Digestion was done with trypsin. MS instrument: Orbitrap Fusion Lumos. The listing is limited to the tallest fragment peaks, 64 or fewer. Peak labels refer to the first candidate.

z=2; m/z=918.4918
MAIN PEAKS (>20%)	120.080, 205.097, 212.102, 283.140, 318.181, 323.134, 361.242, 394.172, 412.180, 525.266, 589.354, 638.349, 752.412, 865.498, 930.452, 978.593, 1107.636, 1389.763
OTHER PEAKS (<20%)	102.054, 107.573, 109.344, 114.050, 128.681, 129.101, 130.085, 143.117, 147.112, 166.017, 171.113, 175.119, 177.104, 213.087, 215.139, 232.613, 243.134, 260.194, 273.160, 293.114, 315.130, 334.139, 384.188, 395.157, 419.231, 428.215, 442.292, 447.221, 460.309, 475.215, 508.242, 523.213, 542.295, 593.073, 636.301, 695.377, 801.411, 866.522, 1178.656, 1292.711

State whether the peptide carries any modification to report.
No.

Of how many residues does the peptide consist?
Peptide length = 16 residues.

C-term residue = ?
Lysine, K.

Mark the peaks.
102.054 → imm(E)
120.080 → imm(F)
129.101 → y1-H2O
130.085 → y1-NH3
143.117 → int GI-CO
147.112 → y1
171.113 → int GI
177.104 → a2
205.097 → b2
212.102 → int PN
215.139 → int TL
243.134 → int IE
260.194 → y2
283.140 → int PNA
293.114 → int YE
315.130 → int NAE
318.181 → b3
361.242 → y3
412.180 → int EPNA
428.215 → int NAEL
442.292 → y4-H2O
447.221 → b4
460.309 → y4
525.266 → int PNAEL
589.354 → y5
638.349 → y11-NH3^2
695.377 → y12^2
752.412 → y6
865.498 → y7
978.593 → y8
1107.636 → y9
1178.656 → y10
1292.711 → y11
1389.763 → y12

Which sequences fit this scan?
FGIEPNAELIYEVTLK
Assignment confidence: 0.99

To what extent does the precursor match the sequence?
Calc. m/z 918.4931, error -1.4 ppm.

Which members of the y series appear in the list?
y1, y2, y3, y4, y5, y6, y7, y8, y9, y10, y11 and y12.

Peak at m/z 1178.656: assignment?
It is y10 at m/z 1178.656: the last 10 residues (AELIYEVTLK), charge 1+.

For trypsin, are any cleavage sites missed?
No missed sites.